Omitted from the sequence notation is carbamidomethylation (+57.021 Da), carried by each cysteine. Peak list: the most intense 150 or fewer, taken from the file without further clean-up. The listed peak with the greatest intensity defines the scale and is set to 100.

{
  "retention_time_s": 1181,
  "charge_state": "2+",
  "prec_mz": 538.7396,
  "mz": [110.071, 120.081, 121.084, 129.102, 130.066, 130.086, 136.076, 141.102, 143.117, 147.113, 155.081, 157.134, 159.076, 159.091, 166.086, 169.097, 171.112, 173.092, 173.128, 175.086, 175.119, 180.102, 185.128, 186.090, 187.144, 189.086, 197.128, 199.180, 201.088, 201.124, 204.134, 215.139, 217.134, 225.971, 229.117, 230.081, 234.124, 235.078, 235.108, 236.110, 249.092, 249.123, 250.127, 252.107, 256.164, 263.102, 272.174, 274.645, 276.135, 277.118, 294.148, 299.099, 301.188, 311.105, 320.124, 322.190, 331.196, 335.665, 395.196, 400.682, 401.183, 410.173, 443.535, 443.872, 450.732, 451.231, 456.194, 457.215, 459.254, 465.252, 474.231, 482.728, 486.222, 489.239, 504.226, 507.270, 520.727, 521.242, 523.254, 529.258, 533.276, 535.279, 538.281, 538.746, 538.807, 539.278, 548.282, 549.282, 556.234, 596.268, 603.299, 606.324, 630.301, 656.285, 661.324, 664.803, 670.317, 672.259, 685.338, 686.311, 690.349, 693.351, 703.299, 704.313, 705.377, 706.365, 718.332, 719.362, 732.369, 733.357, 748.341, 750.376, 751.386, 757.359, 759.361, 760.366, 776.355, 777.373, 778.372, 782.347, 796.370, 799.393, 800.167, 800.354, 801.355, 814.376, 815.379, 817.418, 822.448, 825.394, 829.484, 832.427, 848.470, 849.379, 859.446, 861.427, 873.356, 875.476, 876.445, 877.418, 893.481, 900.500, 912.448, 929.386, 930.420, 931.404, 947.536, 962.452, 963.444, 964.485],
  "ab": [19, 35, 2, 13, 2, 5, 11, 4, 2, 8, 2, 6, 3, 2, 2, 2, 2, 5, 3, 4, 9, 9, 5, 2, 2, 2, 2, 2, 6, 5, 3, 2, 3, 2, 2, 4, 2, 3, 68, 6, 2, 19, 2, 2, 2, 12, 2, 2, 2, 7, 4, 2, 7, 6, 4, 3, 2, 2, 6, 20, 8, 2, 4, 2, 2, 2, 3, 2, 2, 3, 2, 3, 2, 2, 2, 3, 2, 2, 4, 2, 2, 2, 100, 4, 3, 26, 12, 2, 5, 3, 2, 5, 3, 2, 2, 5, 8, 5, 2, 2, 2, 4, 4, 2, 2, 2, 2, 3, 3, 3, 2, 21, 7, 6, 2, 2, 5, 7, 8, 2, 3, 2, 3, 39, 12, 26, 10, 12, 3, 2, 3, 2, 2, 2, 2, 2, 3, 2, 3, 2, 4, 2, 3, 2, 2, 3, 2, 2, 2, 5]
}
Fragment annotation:
- Imm-F, 120.081
- Imm-F isotope, 121.084
- y(1)-H2O, 129.102
- y(1)-NH3, 130.086
- y(1), 147.113
- a(2), 235.108
- a(2) isotope, 236.110
- b(2), 263.102
- y(2), 294.148
- b(3), 320.124
- y(3)-CH4SO, 331.196
- y(5)++, 335.665
- y(3), 395.196
- y(4)-CH4SO, 459.254
- y(4), 523.254
- y(5)-CH4SO, 606.324
- y(5), 670.317
- y(6)-CH4SO, 693.351
- y(7)-CH4SO, 750.376
- y(7)-CH4SO isotope, 751.386
- y(6), 757.359
- y(7)-H2O, 796.370
- y(7), 814.376
- y(7) isotope, 815.379
Assignment: DFGSFQTM(ox)K
Reliability: 0.99
Modified residues: oxidation on M8; Elemental formula: C47H69N11O16S; Monoisotopic mass: 1075.4644 Da; Precursor mass error: +0.2 ppm; Explained intensity: 30%; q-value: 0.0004; Precursor neutral mass: 1075.465 Da

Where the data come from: The analysed material came from Scophthalmus maximus. Sample conditions: material: liver lipid droplets; time: 48 hours post-injection; treatment: PBS injection (control). The enzyme used for digestion was trypsin. Mass spectrometer: Q Exactive HF. Fragmentation method: HCD.